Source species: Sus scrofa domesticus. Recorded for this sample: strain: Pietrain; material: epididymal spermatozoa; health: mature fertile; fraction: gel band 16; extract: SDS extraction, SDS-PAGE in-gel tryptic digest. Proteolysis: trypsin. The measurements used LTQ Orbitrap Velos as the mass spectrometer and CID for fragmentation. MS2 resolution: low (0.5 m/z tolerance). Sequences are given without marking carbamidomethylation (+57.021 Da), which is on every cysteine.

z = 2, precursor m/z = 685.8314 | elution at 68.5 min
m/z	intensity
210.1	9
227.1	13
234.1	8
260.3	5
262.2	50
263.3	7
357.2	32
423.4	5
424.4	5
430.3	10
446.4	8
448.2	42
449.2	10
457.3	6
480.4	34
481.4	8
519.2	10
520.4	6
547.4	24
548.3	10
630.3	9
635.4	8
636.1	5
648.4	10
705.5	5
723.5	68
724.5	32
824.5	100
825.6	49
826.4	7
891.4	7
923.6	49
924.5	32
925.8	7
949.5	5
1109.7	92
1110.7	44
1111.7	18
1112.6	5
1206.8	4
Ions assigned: y2 = 260.3 | y3 = 423.4 | y4 = 480.4 | y6 = 723.5 | y7 = 824.5 | y8 = 923.6 | y9 = 1109.7 | y10^2+ = 635.4 | b2 = 262.2 | b3 = 448.2 | b4 = 547.4 | b5 = 648.4 | b7 = 891.4 | b3-H2O = 430.3 | b5-H2O = 630.3 | b10-H2O = 1206.8 | a2 = 234.1 | b3 13C = 449.2 | y4 13C = 481.4 | b4 13C = 548.3 | y6 13C = 724.5 | y7 13C = 825.6 | y8 13C = 924.5 | y9 13C = 1110.7
Candidate sequences: {"TCWVTGWGYLK": "near certain, 99%"}
Error: -0.5 ppm
Intensity explained: 83%
Backbone bonds with an ion: 8 of 10
Specificity: one end was not made by the enzyme
Order taken from the database: G6-W7, L10-K11